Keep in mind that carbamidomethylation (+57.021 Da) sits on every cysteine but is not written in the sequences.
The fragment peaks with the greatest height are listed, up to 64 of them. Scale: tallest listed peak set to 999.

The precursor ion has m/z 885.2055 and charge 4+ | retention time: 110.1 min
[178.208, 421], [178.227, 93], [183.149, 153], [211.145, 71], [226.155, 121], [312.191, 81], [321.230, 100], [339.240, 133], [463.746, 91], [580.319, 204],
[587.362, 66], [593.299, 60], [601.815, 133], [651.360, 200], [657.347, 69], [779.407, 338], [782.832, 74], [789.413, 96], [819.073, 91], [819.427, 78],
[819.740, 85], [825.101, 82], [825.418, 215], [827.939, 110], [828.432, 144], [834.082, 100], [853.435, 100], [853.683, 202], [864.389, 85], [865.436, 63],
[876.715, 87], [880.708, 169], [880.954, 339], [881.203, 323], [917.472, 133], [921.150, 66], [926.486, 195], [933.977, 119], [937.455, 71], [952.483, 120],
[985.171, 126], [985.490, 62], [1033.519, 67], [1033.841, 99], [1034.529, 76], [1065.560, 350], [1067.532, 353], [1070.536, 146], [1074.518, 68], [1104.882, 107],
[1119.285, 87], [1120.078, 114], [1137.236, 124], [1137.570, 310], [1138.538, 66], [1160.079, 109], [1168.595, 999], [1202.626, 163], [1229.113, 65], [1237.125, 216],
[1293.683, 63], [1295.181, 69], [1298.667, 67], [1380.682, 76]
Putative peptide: KPITFSDYIHPVCLPDRETAASLFQAGYKGR
Confidence in the match: 99%
Mods: only the fixed ones; Chemical formula: C160H245N43O46S; Monoisotopic mass: 3536.7875 Da; Backbone bonds with an ion: 17 of 30; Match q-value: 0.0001; Neutral mass: 3536.793 Da; Residues whose order the peaks leave open: S6-D7, C13-L14, P15-D16, R17-L23, G27-R31
What each peak is:
int. PI-CO 183.149
int. PI 211.145
b2 226.155
int. PIT 312.191
b3-H2O 321.230
b3 339.240
y8²⁺ 463.746
y5 580.319
b5 587.362
b10-NH3²⁺ 593.299
b10²⁺ 601.815
y6 651.360
y7 779.407
b7 789.413
y15-NH3²⁺ 819.427
y22³⁺ 825.101
y15²⁺ 827.939
p-H2O⁴⁺ 880.708
p-NH3⁴⁺ 880.954
p-NH3⁴⁺ iso1 881.203
y8 926.486
y17²⁺ 933.977
b8 952.483
y27³⁺ 1033.519
b9 1065.560
y19²⁺ 1070.536
y29³⁺ 1104.882
y20²⁺ 1120.078
y30³⁺ 1137.236
y30³⁺ iso1 1137.570
y21-NH3²⁺ 1160.079
y21²⁺ 1168.595
b10 1202.626
y22²⁺ 1237.125
y23²⁺ 1293.683

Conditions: Taxon: Macaca mulatta. Conditions of this sample: material: depleted plasma; health: cortical injury of primary motor cortex; time: 14 days after injury (before second infusion). Proteolytic enzyme: trypsin. The measurements used Orbitrap Fusion Lumos as the mass spectrometer and HCD for fragmentation.